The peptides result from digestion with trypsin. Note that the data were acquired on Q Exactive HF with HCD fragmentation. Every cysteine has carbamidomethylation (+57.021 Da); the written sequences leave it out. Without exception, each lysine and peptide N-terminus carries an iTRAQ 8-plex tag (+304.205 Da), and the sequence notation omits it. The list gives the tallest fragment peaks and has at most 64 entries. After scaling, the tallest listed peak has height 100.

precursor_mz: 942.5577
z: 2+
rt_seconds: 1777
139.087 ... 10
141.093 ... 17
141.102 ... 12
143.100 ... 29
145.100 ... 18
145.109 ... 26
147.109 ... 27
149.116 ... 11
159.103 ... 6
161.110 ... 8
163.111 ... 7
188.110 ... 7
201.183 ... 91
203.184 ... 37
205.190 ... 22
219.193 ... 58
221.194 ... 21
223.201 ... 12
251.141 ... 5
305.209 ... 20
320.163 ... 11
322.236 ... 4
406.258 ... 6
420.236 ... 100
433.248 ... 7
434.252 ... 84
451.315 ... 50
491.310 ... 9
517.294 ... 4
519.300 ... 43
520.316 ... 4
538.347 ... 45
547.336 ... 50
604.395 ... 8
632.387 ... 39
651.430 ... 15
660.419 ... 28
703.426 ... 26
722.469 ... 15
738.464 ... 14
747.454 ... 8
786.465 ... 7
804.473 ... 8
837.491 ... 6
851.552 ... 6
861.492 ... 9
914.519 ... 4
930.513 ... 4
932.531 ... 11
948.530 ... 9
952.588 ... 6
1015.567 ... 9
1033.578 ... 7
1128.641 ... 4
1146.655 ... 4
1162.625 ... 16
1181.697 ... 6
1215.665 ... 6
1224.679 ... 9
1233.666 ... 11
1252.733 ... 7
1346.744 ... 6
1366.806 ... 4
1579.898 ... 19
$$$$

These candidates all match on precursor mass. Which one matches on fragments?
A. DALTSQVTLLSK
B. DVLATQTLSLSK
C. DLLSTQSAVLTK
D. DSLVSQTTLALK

Answer: B
Ion types: b and y; matched: 4 for A, 16 for B, 2 for C and 2 for D.

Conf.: near certain
Labelled peaks: 305.209 (whole tag), 420.236 (b1), 451.315 (y1), 491.310 (a2), 519.300 (b2), 538.347 (y2), 604.395 (a3), 632.387 (b3), 651.430 (y3), 703.426 (b4), 738.464 (y4), 786.465 (b5-H2O), 804.473 (b5), 851.552 (y5), 914.519 (b6-H2O), 932.531 (b6), 952.588 (y6), 1015.567 (b7-H2O), 1033.578 (b7), 1128.641 (b8-H2O), 1146.655 (b8), 1181.697 (y8), 1252.733 (y9)